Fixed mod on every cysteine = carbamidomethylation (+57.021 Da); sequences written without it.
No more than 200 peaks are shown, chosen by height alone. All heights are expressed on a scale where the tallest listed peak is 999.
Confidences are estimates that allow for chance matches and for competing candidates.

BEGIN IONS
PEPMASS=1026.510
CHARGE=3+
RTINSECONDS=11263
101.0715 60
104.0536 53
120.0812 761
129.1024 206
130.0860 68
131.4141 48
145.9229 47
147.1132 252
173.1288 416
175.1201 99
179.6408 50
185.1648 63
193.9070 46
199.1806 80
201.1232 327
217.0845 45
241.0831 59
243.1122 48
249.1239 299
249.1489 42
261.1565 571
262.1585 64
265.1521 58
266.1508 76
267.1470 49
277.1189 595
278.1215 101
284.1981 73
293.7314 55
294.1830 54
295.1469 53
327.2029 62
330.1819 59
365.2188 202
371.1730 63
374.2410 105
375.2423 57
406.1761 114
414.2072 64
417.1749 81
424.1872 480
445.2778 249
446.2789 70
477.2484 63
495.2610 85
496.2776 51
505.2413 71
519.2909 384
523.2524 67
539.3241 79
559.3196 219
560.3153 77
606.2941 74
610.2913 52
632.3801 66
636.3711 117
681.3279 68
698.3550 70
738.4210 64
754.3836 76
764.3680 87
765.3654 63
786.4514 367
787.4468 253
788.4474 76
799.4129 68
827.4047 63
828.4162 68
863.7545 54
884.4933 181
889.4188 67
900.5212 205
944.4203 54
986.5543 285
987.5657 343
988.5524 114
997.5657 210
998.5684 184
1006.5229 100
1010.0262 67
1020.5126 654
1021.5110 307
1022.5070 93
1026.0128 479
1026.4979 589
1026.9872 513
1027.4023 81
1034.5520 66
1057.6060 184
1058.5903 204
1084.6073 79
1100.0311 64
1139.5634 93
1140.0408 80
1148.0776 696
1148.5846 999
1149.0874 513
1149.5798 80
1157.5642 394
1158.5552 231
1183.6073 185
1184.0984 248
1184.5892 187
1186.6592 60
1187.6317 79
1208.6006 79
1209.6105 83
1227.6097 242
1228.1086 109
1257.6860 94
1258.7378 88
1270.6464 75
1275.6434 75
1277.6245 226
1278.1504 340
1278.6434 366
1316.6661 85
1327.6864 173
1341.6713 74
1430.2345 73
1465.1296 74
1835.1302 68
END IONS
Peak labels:
y1 175.1201
y6 681.3279
y9 1020.5126
y10 1157.5642
y11 1270.6464
y12 1341.6713
y14²⁺ 799.4129
y18²⁺ 1006.5229
y20²⁺ 1148.0776
y21²⁺ 1183.6073
y23²⁺ 1277.6245
b2 277.1189
b3 424.1872
b4 523.2524
y10-H2O 1139.5634
b3-H2O 406.1761
b4-H2O 505.2413
b5-H2O 606.2941
b7-H2O 764.3680
b23-NH3²⁺ 1275.6434
a2 249.1239
a4 495.2610
PWS internal 371.1730
IHPE internal 477.2484
PWSVID internal 698.3550
imm Q 101.0715
imm F 120.0812
b2 iso1 278.1215
b7-H2O iso1 765.3654
y9 iso1 1021.5110
y9 iso2 1022.5070
y20²⁺ iso1 1148.5846
y20²⁺ iso2 1149.0874
y20²⁺ iso3 1149.5798
Candidate sequences: {"EFFVTSAPWSVIDQQAIHPELNGATYR as its M+1 isotope": "90%"}
PTMs: none | Theoretical neutral mass: 3075.5090 Da | Share of listed intensity explained: 38% | Bond coverage: 13 of 26 | Residues whose order the peaks leave open: E1-F2, T5-S6, P8-W9, S10-D13, P19-L21, N22-Y26

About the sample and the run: Organism: Homo sapiens. Experimental condition: material: cell line. The enzyme used for digestion was trypsin. The fragments were produced by HCD.